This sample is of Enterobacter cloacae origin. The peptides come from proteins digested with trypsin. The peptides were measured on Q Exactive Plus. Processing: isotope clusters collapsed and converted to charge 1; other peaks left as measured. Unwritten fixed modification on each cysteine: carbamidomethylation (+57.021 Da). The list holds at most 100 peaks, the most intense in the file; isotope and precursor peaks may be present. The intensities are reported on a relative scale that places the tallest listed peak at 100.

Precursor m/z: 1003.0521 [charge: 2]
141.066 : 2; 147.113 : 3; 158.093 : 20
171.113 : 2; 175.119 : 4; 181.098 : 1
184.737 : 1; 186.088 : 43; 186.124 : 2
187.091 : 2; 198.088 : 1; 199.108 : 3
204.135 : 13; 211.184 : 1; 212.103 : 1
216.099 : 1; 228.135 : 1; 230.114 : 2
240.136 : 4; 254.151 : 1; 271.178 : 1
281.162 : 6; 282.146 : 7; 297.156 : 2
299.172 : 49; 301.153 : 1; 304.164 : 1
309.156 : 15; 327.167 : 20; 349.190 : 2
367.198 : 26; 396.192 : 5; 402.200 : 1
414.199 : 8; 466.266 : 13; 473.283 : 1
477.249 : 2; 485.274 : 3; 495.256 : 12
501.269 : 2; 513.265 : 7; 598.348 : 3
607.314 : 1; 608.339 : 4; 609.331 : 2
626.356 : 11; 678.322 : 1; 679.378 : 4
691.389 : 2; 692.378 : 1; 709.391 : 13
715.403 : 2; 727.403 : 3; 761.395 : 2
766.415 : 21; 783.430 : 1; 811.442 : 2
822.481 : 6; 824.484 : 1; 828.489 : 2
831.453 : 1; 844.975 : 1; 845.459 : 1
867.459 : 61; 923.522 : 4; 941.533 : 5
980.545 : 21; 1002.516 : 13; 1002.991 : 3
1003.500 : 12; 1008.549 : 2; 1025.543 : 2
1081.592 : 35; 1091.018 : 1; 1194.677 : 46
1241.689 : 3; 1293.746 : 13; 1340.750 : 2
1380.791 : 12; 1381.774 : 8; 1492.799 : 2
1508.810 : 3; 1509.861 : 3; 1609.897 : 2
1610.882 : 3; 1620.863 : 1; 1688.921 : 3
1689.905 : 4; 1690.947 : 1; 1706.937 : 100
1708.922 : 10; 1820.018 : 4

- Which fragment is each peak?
  147.113 = y1, 158.093 = a2, 171.113 = internal PT-CO, 181.098 = internal PT-H2O, 186.088 = b2, 186.124 = y2-H2O, 187.091 = b2 iso1, 198.088 = internal QS-H2O, 199.108 = internal PT, 204.135 = y2, 212.103 = internal TQ-H2O, 216.099 = internal QS, 230.114 = internal TQ, 271.178 = a3, 281.162 = b3-H2O, 282.146 = b3-NH3, 299.172 = b3, 301.153 = internal SNV, 309.156 = internal PTQ-H2O, 327.167 = internal PTQ, 349.190 = y3-H2O, 367.198 = y3, 402.200 = internal TSNV, 414.199 = internal PTQS, 466.266 = y4, 513.265 = internal PTQSV, 607.314 = b6-H2O, 626.356 = internal PTQSVL, 679.378 = y6, 766.415 = y7, 811.442 = b8, 844.975 = y16-H2O^2, 845.459 = y16-NH3^2, 867.459 = y8, 980.545 = y9, 1008.549 = b10-NH3, 1081.592 = y10, 1194.677 = y11, 1293.746 = y12, 1380.791 = y13, 1609.897 = y15, 1688.921 = y16-H2O, 1689.905 = y16-NH3, 1706.937 = y16, 1820.018 = y17

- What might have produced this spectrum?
  NAIPTQSVLTITSNVVYGK
Conf.: confident, 99%